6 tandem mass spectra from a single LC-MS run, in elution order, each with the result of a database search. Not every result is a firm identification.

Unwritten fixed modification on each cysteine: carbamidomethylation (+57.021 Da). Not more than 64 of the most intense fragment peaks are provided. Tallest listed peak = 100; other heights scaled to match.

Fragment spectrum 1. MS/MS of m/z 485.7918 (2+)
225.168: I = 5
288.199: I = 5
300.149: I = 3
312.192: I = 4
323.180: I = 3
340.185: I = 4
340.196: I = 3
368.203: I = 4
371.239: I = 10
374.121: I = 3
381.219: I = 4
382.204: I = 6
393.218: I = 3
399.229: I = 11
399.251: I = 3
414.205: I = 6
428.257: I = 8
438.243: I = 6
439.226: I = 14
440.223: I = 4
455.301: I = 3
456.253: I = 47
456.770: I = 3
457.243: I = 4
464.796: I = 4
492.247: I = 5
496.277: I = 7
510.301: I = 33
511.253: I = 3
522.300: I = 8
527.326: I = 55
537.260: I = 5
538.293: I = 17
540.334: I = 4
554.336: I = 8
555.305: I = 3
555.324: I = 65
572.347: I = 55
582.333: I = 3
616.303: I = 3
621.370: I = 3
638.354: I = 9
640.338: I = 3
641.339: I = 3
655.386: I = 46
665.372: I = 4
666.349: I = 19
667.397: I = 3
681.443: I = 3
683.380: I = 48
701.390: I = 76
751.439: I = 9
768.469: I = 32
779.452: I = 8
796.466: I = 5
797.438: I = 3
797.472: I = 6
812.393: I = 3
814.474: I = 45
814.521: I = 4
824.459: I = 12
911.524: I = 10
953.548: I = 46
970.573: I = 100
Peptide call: RIEGVQIR, confident
Precursor error: -3.0 ppm; Intensity explained: 73%; Cleavages seen: 7 of 7; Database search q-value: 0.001
Fragment assignments:
- y2, 288.20
- a3, 371.24
- b3-H2O, 381.22
- b3-NH3, 382.20
- b3, 399.23
- a4, 428.26
- b4-H2O, 438.24
- b4-NH3, 439.23
- b4, 456.25
- a5, 527.33
- b5-NH3, 538.29
- b5, 555.32
- y5, 572.35
- a6, 655.39
- b6-H2O, 665.37
- b6-NH3, 666.35
- b6, 683.38
- y6, 701.39
- a7, 768.47
- b7, 796.47
- y7-NH3, 797.44
- y7, 814.47
- precursor, 970.57

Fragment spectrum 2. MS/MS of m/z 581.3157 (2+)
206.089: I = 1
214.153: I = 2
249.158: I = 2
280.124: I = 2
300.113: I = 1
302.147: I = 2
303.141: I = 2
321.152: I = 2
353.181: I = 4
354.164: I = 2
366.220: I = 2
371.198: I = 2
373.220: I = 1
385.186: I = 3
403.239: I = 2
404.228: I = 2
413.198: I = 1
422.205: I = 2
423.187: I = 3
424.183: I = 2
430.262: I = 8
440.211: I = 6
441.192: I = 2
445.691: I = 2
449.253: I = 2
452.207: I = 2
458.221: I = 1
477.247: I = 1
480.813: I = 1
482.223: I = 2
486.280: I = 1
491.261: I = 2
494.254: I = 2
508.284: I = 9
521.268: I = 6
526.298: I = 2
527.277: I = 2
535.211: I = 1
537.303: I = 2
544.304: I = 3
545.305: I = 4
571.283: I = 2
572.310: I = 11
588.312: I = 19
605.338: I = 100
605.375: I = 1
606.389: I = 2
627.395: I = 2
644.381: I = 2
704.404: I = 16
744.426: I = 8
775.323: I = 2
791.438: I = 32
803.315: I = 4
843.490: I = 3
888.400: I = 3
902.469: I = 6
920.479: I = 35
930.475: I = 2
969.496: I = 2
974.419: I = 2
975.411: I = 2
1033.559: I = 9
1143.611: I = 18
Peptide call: QLESVPGIYR, confident
Precursor error: -1.8 ppm; Intensity explained: 68%; Cleavages seen: 6 of 9; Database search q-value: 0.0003
Fragment assignments:
- a2, 214.15
- y2-NH3, 321.15
- b3-H2O, 353.18
- b3-NH3, 354.16
- int. ESVP, 413.20
- b4-H2O, 440.21
- b4-NH3, 441.19
- b4, 458.22
- y4-NH3, 491.26
- y4, 508.28
- precursor-H2O++, 572.31
- y5-NH3, 588.31
- y5, 605.34
- y6, 704.40
- y7, 791.44
- y8-H2O, 902.47
- y8, 920.48
- b9-H2O, 969.50
- y9, 1033.56

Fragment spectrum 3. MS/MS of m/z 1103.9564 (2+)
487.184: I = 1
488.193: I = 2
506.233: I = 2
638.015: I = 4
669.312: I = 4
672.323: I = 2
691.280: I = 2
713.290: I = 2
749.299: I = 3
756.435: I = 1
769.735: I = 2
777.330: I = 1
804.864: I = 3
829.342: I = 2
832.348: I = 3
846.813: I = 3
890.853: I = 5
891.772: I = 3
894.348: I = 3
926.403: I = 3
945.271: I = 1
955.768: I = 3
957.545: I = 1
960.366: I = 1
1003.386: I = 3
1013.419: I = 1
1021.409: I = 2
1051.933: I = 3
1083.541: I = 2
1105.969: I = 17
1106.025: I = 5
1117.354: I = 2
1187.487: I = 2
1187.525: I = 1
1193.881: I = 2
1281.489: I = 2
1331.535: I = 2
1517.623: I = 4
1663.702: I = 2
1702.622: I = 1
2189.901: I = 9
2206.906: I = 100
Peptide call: NWDAGFGGAGSSSSPCTETYR, fairly confident
Precursor error: -1.8 ppm; Intensity explained: 13%; Cleavages seen: 9 of 20; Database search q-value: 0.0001
Fragment assignments:
- b4, 487.18
- y5, 669.31
- b6, 691.28
- y6, 829.34
- y16++, 832.35
- y7, 926.40
- b11-NH3, 1003.39
- y8, 1013.42
- y10, 1187.49
- b14, 1281.49
- y12, 1331.54
- y16, 1663.70

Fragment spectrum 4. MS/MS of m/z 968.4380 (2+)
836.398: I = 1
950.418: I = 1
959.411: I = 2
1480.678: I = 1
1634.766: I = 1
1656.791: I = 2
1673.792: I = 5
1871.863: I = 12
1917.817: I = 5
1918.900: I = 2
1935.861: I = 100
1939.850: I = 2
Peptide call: M[Oxidation]DGTVNFYRPWDQYK, tentative
Fragment assignments:
- y6, 836.40
- y13-NH3, 1656.79
- y13, 1673.79
- precursor, 1935.86

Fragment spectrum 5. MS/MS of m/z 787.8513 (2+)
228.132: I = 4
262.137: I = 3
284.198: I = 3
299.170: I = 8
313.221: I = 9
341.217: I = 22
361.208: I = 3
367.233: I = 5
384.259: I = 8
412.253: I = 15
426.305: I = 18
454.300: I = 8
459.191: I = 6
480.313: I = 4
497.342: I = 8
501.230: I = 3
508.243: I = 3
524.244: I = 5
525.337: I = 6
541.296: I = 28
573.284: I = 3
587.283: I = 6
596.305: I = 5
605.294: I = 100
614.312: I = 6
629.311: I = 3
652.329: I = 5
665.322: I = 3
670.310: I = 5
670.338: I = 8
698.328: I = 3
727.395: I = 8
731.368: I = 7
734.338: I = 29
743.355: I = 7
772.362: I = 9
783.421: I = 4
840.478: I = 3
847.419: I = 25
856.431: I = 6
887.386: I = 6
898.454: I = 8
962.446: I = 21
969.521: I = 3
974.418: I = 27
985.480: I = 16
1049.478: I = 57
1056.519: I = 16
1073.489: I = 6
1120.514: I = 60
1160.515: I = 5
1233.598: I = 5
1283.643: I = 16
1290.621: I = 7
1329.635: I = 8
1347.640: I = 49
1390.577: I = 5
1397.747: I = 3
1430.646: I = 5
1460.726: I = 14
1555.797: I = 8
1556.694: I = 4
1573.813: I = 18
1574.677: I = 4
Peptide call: LADDSVSDTFFDSR, fairly confident
Precursor error: -1.0 ppm; Intensity explained: 9%; Cleavages seen: 7 of 13; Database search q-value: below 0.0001
Fragment assignments:
- y4, 524.24
- b7-H2O, 670.31
- y6, 772.36
- y7, 887.39
- y8, 974.42
- y9, 1073.49
- y10, 1160.52
- y12, 1390.58

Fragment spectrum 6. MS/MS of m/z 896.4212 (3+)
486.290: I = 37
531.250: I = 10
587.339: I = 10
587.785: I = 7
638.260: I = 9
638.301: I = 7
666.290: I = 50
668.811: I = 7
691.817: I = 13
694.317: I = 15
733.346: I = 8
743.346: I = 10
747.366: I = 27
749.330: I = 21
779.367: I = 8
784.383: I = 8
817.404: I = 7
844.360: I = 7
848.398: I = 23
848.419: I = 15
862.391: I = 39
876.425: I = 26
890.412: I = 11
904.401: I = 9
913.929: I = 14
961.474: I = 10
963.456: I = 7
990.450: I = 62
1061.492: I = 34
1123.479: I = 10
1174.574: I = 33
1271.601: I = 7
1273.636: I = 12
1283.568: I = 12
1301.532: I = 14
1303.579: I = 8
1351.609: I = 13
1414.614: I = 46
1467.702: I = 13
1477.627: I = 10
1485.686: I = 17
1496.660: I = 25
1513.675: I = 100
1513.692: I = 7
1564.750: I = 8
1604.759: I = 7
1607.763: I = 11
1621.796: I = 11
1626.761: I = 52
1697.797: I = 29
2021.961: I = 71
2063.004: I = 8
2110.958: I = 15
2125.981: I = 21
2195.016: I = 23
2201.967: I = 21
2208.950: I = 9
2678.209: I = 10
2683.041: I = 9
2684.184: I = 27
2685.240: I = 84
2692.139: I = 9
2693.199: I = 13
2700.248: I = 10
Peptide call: YKNEMPISCYQVLAQDCTPELK, confident
Precursor error: -0.9 ppm; Intensity explained: 60%; Cleavages seen: 12 of 21; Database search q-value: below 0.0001
Fragment assignments:
- y4, 486.29
- y9++, 531.25
- y5, 587.34
- y10++, 587.79
- b5, 666.29
- y6, 747.37
- int. PISCYQ, 749.33
- y7, 862.39
- b7, 876.43
- precursor-H2O+++, 890.41
- b8, 963.46
- y8, 990.45
- y9, 1061.49
- b9, 1123.48
- y10, 1174.57
- y11, 1273.64
- b11, 1414.61
- a12, 1485.69
- b12-NH3, 1496.66
- b12, 1513.68
- y13, 1564.75
- b13, 1626.76
- b14, 1697.80
- y17, 2021.96
- b18, 2201.97

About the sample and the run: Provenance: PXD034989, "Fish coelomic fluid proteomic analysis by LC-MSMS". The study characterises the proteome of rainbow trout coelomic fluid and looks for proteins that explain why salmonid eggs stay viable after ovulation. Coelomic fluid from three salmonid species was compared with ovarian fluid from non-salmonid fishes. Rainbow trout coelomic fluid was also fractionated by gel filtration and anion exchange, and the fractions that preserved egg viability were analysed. The digest was prepared with trypsin. The measurements were made on timsTOF Pro.